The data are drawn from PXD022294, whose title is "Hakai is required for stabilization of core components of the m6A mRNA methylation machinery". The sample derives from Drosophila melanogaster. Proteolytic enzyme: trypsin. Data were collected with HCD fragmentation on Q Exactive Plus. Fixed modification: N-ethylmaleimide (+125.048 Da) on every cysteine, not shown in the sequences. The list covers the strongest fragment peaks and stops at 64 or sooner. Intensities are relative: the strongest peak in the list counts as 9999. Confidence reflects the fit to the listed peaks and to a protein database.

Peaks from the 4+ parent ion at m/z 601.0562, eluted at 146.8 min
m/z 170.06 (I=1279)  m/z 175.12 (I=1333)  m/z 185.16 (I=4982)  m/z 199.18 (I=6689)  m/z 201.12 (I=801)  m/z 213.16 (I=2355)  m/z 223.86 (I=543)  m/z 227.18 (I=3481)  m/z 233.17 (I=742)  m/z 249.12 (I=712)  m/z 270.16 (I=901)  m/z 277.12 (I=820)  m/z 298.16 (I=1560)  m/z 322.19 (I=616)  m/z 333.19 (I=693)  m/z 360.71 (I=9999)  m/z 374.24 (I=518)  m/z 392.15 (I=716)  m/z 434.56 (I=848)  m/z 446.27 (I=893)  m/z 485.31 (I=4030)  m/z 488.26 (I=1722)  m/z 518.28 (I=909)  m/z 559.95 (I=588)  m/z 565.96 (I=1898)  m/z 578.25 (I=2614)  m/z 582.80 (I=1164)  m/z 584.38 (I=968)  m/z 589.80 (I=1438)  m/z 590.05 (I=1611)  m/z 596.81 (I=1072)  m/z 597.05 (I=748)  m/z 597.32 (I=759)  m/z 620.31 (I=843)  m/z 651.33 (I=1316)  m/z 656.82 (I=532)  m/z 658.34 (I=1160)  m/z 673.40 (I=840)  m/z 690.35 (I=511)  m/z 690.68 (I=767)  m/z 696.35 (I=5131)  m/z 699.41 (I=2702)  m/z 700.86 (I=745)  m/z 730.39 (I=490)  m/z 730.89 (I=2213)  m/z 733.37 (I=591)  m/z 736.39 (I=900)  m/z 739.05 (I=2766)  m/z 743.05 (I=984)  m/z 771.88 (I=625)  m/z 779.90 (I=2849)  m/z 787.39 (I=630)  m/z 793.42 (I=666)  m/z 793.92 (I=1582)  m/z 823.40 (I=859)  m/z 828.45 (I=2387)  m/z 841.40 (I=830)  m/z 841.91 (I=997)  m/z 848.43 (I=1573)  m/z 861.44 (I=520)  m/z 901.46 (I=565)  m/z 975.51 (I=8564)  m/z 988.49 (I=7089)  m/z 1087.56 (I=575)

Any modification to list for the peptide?
No, none.

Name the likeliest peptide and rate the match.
{"WKDLYHSAVHEVTDLRFER": "firm, 99%"}

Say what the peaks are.
| m/z | ion |
|---|---|
| 175.12 | y1 |
| 360.71 | y5++ |
| 518.28 | y8++ |
| 582.80 | y9++ |
| 651.33 | y10++ |
| 434.56 | y10+++ |
| 700.86 | y11++ |
| 736.39 | y12++ |
| 779.90 | y13++ |
| 848.43 | y14++ |
| 565.96 | y14+++ |
| 620.31 | y15+++ |
| 696.35 | y17+++ |
| 739.05 | y18+++ |
| 733.37 | b12++ |
| 841.40 | b14++ |
| 298.16 | b2-NH3 |
| 596.81 | precursor-NH3++++ |
| 597.05 | precursor-NH3++++ isotope |
| 841.91 | b14++ isotope |
Probable co-eluting peptide: LVSCNLLSAR (2+), giving b2 213.16, y3 333.19, y4 446.27, y6 673.40, y7 901.46, y8 988.49, y9 1087.56